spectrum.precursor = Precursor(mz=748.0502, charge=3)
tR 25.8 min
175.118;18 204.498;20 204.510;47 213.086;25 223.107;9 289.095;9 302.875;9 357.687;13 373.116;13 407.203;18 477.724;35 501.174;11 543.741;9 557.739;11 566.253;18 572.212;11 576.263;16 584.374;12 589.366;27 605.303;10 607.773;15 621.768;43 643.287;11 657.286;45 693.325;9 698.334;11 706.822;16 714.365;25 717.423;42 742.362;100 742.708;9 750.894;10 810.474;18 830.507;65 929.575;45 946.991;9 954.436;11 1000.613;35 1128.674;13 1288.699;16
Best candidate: SYRPTHPDC[+57.0215]QAVLQTLLSR - 99%
PTMs: carbamidomethylation on C9; Molecular formula: C96H156N30O30S; Mass error: -1.6 ppm; Protein: Trinucleotide repeat-containing gene 6B protein (Tnrc6b, Q8BKI2); Location: 629-647; Taxon: Mus musculus
Ion assignments:
y1	175.118
int. PD	213.086
a2	223.107
int. C[+57.0215]Q	289.095
int. PDC[+57.0215]	373.116
b3	407.203
b8 2+	477.724
int. PDC[+57.0215]Q	501.174
b9 2+	557.739
int. PDC[+57.0215]QA	572.212
y5	589.366
b5	605.303
b10 2+	621.768
b11 2+	657.286
b12 2+	706.822
a6	714.365
y6	717.423
b6	742.362
y13 2+	750.894
y7	830.507
y8	929.575
b8	954.436
y9	1000.613
y10	1128.674
y11	1288.699

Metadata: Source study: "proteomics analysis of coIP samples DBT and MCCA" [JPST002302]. The sample analysed here came from Mus musculus. The sample: genotype: wild type; treatment: anti-MCCA antibody pull-down. Enzymatic digestion was performed using trypsin. Acquisition: HCD on Q Exactive.